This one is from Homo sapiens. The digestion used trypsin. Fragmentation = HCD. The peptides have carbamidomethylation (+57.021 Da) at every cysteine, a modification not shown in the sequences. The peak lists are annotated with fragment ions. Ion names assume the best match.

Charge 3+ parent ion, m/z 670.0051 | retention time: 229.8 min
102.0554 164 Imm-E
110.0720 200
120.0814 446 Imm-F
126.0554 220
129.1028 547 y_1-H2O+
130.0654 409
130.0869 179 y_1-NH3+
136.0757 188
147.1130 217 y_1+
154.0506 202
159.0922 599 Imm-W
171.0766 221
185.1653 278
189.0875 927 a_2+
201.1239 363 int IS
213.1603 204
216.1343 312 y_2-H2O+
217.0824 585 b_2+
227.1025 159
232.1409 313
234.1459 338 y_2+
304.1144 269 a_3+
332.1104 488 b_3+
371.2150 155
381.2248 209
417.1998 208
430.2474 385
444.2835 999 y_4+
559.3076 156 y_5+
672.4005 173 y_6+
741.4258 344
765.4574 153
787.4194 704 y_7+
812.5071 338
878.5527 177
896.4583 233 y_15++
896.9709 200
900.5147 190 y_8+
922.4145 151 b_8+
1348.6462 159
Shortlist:
1) SEDISKFDWLDLDPLSK, probability 0.99
PTMs: none; Theoretical neutral mass: 2006.9837 Da; Share of listed intensity explained: 63%; Backbone bonds with an ion: 10 of 16; Protein: Phosphatidylinositol 4-phosphate 3-kinase C2 domain-containing subunit alpha (PIK3C2A, O00443); Position in protein: 262-278; Order not shown by the fragments: S1-E2, I4-D8, P14-L15